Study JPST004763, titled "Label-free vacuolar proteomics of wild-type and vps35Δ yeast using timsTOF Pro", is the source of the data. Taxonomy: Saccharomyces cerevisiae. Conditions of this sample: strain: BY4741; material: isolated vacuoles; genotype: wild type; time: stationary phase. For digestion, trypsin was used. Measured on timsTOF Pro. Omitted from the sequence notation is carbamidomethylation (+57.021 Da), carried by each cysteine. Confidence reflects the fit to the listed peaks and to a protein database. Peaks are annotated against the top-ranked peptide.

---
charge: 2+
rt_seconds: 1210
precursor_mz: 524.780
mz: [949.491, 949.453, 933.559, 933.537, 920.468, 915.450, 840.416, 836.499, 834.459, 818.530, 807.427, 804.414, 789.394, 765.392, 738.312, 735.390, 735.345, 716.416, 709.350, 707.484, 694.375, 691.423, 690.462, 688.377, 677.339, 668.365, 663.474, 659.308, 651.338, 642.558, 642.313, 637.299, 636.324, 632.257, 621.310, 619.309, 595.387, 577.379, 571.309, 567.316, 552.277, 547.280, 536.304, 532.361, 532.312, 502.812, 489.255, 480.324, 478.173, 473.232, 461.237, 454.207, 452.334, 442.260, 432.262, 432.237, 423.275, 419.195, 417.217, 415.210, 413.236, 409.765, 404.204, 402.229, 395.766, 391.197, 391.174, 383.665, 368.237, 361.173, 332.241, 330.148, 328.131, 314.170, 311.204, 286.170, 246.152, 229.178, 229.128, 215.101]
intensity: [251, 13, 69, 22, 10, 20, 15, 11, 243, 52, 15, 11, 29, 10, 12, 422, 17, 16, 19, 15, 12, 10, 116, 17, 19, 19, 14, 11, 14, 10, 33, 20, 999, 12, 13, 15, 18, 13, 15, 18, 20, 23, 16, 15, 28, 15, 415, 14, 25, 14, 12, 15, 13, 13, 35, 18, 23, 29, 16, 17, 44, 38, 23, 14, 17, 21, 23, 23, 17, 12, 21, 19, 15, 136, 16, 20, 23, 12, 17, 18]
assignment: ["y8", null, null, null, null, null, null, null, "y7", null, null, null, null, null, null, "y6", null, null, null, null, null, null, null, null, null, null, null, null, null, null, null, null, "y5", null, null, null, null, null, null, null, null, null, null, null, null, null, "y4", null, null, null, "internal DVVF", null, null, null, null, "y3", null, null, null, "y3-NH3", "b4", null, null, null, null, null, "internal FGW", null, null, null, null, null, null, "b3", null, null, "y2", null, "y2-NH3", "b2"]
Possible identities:
1. VDVVFGWAR | confident, 99%
Elemental formula: C50H73N13O12
Share of listed intensity explained: 66%
Bond coverage: 7 of 8
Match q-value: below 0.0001
Protein's organism: Saccharomyces cerevisiae
Observed mass: 1047.545 Da
Order not shown by the fragments: A8-R9